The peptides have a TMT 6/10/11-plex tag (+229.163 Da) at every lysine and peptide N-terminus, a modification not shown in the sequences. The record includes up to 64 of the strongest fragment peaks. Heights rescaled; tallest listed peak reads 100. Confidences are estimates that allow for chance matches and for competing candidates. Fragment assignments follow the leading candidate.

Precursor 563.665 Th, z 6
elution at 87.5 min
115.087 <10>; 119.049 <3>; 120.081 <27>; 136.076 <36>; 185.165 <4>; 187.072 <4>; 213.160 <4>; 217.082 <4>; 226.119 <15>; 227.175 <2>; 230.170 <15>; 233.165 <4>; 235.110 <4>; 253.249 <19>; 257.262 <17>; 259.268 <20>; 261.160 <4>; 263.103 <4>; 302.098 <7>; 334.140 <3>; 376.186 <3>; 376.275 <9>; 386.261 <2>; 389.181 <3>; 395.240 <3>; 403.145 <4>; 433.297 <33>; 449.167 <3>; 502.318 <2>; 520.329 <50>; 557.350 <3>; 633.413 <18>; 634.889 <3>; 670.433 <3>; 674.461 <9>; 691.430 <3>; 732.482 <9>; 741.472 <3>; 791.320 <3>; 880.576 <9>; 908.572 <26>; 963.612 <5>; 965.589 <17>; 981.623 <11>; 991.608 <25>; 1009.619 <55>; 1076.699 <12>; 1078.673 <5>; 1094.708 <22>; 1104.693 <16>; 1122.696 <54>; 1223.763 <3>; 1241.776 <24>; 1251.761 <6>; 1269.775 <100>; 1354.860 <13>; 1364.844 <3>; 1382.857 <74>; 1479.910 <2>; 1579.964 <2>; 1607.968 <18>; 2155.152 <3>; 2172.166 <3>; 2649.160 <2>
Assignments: 120.081 is imm. F | 136.076 is imm. Y | 185.165 is internal LV-CO | 187.072 is internal DA | 213.160 is internal LV | 217.082 is internal TD | 226.119 is internal PQ | 227.175 is internal IL | 230.170 is tag ion | 233.165 is internal LF-CO | 235.110 is internal DF-CO | 261.160 is internal LF | 263.103 is internal DF | 302.098 is internal DAD | 334.140 is internal ADF | 376.186 is internal DFI | 376.275 is y1 | 386.261 is b3 2+ | 389.181 is internal PQY | 403.145 is internal TDAD | 433.297 is y2 | 449.167 is internal DADF | 502.318 is y3-H2O | 520.329 is y3 | 633.413 is y4 | 674.461 is b2 | 732.482 is y5 | 880.576 is a4 | 908.572 is b4 | 981.623 is a5 | 991.608 is b5-H2O | 1009.619 is b5 | 1094.708 is a6 | 1104.693 is b6-H2O | 1122.696 is b6 | 1241.776 is a7 | 1251.761 is b7-H2O | 1269.775 is b7 | 1354.860 is a8 | 1364.844 is b8-H2O | 1382.857 is b8 | 1479.910 is b9 | 1579.964 is a10 | 1607.968 is b10 | 2155.152 is b15-H2O
Sequences that fit:
#1 SKPHTLFLPQYTDADFILVVLSGK	0.50
#2 SKPHTIFLPQYTDADFILVVLSGK	0.50
The I/L forms fit the peaks equally well.

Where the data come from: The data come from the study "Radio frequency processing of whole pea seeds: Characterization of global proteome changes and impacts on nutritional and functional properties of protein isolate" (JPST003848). Sample source (organism): Lathyrus oleraceus subsp. oleraceus. Conditions of this sample: material: seed protein isolate. The proteins underwent trypsin digestion. The data come from Q Exactive.